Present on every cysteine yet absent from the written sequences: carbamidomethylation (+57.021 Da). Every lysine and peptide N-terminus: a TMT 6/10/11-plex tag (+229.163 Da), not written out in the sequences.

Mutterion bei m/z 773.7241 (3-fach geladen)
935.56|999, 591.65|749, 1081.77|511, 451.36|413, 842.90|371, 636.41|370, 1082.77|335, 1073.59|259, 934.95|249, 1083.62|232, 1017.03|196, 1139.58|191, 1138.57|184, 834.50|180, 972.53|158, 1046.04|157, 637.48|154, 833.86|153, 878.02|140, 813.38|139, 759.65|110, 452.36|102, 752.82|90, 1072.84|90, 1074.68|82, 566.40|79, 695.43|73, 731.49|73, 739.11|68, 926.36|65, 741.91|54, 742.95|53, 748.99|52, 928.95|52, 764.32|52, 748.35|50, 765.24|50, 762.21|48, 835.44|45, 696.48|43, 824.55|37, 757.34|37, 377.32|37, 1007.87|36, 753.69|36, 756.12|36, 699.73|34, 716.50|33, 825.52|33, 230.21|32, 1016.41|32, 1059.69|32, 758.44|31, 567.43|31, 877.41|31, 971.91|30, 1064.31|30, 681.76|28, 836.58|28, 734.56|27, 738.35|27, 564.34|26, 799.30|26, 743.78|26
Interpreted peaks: 377.32 b(1)+, 451.36 y(3)+, 452.36 y(3)+ M+1, 566.40 y(4)+, 567.43 y(4)+ M+1, 591.65 y(7)++, 636.41 b(4)+, 637.48 b(4)+ M+1, 695.43 y(5)+, 696.48 y(5)+ M+1, 764.32 b(5)+, 813.38 b(11)++, 824.55 y(6)+, 842.90 y(12)++, 877.41 b(12)++, 934.95 b(13)++, 1138.57 b(9)+
What it could be:
* FSGDQASTDKEEDYIR: high
Chemical formula: C94[13C]8H157N23[15N]2O36; Mass error: +3.1 ppm; Intensity explained: 38%; Source protein: Ribonuclease H2 subunit B (RNASEH2B, Q5TBB1); Residues the ladder does not order: S2-D4, A6-D9, Y14-R16

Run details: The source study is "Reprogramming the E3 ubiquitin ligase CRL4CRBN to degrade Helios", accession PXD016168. The biological material was derived from Homo sapiens. Conditions of this sample: run type: fraction series; strain: Jurkat; material: cells; health: T-cell acute lymphoblastic leukemia cell line; time: 4 hours; tmt channels: vehicle (DMSO) x3, ALV1 1 µM, ALV2 1 µM; fraction: 20. Protein digestion was performed with trypsin. For these measurements the instrument was Orbitrap Fusion Lumos and fragmentation was done by CID. Expect fragment mass errors of up to 0.5 m/z.